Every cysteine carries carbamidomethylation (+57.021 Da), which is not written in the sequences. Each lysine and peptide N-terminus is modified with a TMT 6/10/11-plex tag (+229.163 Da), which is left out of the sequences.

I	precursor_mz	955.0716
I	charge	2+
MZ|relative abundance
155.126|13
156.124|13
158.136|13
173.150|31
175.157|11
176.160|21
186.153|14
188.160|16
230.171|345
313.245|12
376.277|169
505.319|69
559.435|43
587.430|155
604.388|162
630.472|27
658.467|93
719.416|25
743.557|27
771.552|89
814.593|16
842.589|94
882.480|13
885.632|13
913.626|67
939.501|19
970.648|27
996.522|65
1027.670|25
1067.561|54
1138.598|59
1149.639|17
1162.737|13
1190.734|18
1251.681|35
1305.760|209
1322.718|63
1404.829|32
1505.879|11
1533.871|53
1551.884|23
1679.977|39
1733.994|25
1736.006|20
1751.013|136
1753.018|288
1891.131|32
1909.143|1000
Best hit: KALAAGGYDVEK (prob. 0.99)
PTMs: only the fixed ones | Formula: C78[13C]12H148N17[15N]3O24 | Precursor error: -0.1 ppm | Explained intensity: 81% | Cleavages seen: 11 of 11 | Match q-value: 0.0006 | From protein: Histone H1.5 (H1-5, P16401) | Location: 67-78 | Organism: Homo sapiens | Precursor neutral mass: 1908.129 Da | Residues the ladder does not order: none
Assignments:
m/z 230.17: cleaved tag
m/z 376.28: y1
m/z 505.32: y2
m/z 559.44: a1
m/z 587.43: b1
m/z 604.39: y3
m/z 630.47: a2
m/z 658.47: b2
m/z 719.42: y4
m/z 743.56: a3
m/z 771.55: b3
m/z 814.59: a4
m/z 842.59: b4
m/z 882.48: y5
m/z 885.63: a5
m/z 913.63: b5
m/z 939.50: y6
m/z 970.65: b6
m/z 996.52: y7
m/z 1027.67: b7
m/z 1067.56: y8
m/z 1138.60: y9
m/z 1162.74: a8
m/z 1190.73: b8
m/z 1251.68: y10
m/z 1305.76: b9
m/z 1322.72: y11
m/z 1404.83: b10
m/z 1505.88: a11
m/z 1533.87: b11
m/z 1909.14: precursor

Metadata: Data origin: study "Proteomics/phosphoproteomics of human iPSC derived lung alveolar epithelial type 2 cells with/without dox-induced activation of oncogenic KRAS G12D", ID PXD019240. Sample organism: Homo sapiens. Sample details: strain: iPSC line with NKX2-1 GFP and SFTPC tdTomato reporters; material: iPSC-derived alveolar epithelial type 2 cells; genotype: doxycycline-inducible KRAS G12D in AAVS1; extract: whole proteome; tmt mix: doxycycline vs vehicle. Cleavage enzyme: trypsin. Tandem mass spectra were obtained on Q Exactive HF-X. Charge deconvolution was applied to those fragments whose charge was readable.